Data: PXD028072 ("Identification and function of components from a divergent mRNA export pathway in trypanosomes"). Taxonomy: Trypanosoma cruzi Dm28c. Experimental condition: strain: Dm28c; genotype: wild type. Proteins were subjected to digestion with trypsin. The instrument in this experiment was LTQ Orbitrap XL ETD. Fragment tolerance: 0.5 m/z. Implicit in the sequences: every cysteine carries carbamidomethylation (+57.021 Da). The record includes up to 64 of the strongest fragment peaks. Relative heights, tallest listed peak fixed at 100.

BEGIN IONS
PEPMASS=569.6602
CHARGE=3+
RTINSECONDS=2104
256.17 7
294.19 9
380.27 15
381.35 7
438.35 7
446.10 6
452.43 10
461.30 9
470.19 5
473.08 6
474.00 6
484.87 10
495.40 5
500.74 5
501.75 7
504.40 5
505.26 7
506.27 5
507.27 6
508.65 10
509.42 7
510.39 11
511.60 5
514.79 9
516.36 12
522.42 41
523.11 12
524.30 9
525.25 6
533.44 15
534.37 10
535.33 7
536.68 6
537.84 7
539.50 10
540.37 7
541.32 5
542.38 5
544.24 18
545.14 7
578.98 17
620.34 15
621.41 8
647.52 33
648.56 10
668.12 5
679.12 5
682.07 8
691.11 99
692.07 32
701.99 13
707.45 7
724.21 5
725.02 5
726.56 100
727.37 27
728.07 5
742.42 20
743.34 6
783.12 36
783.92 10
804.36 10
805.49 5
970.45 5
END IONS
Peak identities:
m/z 446.10: y4
m/z 620.34: y6 +SS
m/z 500.74: y10(2+)
m/z 647.52: y12(2+) +HR
m/z 726.56: y14(2+) +AS
m/z 484.87: y14(3+)
m/z 783.12: y15(2+) +L
m/z 522.42: y15(3+)
m/z 256.17: b3 +AAL
m/z 707.45: b7
m/z 508.65: b10(2+) +PVL
m/z 544.24: b11(2+) +A
m/z 452.43: y9(2+) or b9(2+)
m/z 578.98: y11(2+) or b12-H2O(2+)
m/z 691.11: y13(2+) or y7
m/z 804.36: y8 or b8
m/z 621.41: y6 13C
Ranked matches:
#1 AALASHRPVLASSISAR: 0.99
Calculated monoisotopic mass: 1705.9588 Da; Matched intensity: 51%; Protein match: Succinate dehydrogenase flavoprotein subunit (TCDM_04262, V5BR79); Measured neutral mass: 1705.959 Da; Order taken from the database: A4-S5, H6-R7, P8-L10, I14-R17